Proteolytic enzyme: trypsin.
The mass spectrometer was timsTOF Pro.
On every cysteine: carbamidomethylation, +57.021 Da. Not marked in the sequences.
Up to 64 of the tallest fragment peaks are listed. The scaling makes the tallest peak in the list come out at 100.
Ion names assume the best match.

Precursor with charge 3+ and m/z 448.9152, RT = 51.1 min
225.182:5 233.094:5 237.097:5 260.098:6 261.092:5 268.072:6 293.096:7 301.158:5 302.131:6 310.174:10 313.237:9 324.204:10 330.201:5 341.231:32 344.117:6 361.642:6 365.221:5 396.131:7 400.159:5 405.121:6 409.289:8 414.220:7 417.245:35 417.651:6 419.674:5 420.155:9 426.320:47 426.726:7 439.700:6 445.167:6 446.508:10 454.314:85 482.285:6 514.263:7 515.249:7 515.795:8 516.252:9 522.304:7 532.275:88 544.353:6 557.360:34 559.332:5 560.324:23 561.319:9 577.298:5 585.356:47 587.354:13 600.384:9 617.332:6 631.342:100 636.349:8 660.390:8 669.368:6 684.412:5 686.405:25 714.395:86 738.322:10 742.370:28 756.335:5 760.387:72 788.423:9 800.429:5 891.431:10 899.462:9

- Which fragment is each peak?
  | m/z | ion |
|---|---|
| 631.342 | y(5) |
| 532.275 | y(4) |
| 714.395 | b(6) |
| 454.314 | b(4) |
| 760.387 | y(6) |
| 585.356 | b(5) |
| 426.320 | a(4) |
| 417.245 | y(3) |
| 557.360 | a(5) |
| 341.231 | b(3) |
| 742.370 | y(6)-H2O |
| 686.405 | a(6) |
| 891.431 | y(7) |
| 324.204 | b(3)-NH3 |
| 313.237 | a(3) |
| 515.249 | y(4)-NH3 |
| 514.263 | y(4)-H2O |
| 233.094 | int ME-CO |
| 261.092 | int ME |
| 577.298 | b(10)-NH3++ |

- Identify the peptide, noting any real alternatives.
  RIAIMEVDLER (0.99)

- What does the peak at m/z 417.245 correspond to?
  That's y(3) at m/z 417.245, in other words the last 3 residues (LER), charge 1+.

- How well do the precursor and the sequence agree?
  The calculated m/z equals 448.9150; accordingly, the error equals +0.5 ppm.

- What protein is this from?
  Tropomyosin (XAT740_LOCUS11219, A0A814E327, Adineta ricciae), residues 279 to 289 (not unique: other genes encoding it, 10).

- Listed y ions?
  y3, y4, y5, y6 and y7.